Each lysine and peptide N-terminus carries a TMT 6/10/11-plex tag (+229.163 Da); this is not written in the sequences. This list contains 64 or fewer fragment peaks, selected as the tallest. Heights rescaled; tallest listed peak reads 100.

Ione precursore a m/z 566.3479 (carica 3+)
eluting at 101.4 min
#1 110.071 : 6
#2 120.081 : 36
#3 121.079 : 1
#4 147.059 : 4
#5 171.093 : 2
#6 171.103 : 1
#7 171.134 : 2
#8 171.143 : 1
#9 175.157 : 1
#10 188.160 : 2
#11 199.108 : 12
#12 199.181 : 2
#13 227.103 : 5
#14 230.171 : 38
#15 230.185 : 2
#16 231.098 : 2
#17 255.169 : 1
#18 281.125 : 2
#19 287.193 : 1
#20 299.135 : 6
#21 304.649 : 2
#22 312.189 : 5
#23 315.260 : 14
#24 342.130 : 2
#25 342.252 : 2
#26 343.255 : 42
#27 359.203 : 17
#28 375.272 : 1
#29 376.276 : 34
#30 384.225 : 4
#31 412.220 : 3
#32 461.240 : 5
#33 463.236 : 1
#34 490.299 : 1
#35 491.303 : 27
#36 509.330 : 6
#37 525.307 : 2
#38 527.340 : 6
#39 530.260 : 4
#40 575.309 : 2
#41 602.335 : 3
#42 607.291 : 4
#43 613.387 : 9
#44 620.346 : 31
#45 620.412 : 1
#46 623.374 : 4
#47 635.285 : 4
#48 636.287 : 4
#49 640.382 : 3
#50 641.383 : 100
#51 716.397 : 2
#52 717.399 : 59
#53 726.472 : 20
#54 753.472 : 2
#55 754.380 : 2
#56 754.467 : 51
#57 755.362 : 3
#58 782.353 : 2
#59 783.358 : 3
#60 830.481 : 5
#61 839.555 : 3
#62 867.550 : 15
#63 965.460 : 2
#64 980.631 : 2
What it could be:
* IPSNILLPEDK (0.99)
Calculated mass: 1696.0177 Da; Error: +2.5 ppm; Protein's organism: Homo sapiens; Observed mass: 1696.022 Da; Residues whose order the peaks leave open: P2-S3
Explained peaks: internal PE-CO at 199.108; internal PE at 227.103; tag ion at 230.171; internal PSN-H2O at 281.125; internal PSN at 299.135; a1 at 315.260; internal PED at 342.130; b1 at 343.255; y4++ at 359.203; y1 at 376.276; internal PSNI at 412.220; y2 at 491.303; b3-H2O at 509.330; internal PSNIL at 525.307; b3 at 527.340; y3-H2O at 602.335; a4 at 613.387; y3 at 620.346; b4-H2O at 623.374; b4 at 641.383; y4 at 717.399; a5 at 726.472; b5 at 754.467; y5 at 830.481; a6 at 839.555; b6 at 867.550; b7 at 980.631

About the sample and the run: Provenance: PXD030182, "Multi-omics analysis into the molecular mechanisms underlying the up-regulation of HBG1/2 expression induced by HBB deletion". The sample comes from Homo sapiens. The sample: strain: HUDEP2; material: cells; mixed conditions: wild type and HBB knockout. The digestion used trypsin. MS2 spectra: HCD, acquired on LTQ Orbitrap.